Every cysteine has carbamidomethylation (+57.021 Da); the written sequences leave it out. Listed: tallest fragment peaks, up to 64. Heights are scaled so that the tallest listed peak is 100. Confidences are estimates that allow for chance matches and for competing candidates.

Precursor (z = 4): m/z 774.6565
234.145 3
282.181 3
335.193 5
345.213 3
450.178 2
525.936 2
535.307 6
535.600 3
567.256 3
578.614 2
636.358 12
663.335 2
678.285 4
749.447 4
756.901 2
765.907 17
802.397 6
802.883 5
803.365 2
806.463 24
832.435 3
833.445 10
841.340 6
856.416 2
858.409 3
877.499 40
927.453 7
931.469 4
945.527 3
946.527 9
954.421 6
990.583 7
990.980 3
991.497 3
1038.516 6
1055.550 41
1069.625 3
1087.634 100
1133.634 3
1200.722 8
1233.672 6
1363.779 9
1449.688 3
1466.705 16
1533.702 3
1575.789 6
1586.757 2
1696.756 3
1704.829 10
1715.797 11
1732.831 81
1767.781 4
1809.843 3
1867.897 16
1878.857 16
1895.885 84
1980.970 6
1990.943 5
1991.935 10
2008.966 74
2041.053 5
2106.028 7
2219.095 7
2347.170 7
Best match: KADEIIRNDPEANHEYLPIAGLTSLTSK [very strong]
Formula: C135H219N37O46
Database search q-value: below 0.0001
Protein match: Aspartate aminotransferase (SMACR_01203, A0A8S8ZXZ0)
Residues whose order the peaks leave open: K1-D9, P10-N13, S24-L25, S27-K28
Interpreted peaks:
1087.634 y11
1895.885 b16
1732.831 b15
2008.966 b17
1055.550 b9
877.499 y9
806.463 y8
1878.857 b16-NH3
1466.705 b13
1867.897 a16
636.358 y6
1715.797 b15-NH3
1991.935 b17-NH3
1704.829 a15
1363.779 y13
1200.722 y12
2219.095 b19
990.583 y10
2347.170 b21
2106.028 b18
1980.970 a17
1038.516 b9-NH3
535.307 y5
802.397 b14^2
2041.053 y19
1990.943 b17-H2O
335.193 y3
678.285 int PEANHE
749.447 y7
282.181 int PIA
858.409 b15-NH3^2
1069.625 y11-H2O
1449.688 b13-NH3
234.145 y2
1586.757 b14-NH3

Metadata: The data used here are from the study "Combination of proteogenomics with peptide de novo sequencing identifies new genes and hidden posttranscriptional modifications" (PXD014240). Material from Sordaria macrospora was analysed. Sample conditions: strain: R19027 (wild type); genotype: wild type; genome: PRJNA391581; material: mycelium; time: 7 days; medium: BMM liquid medium; method: trypsin digestion, pH 8. Proteins were cut into peptides with trypsin.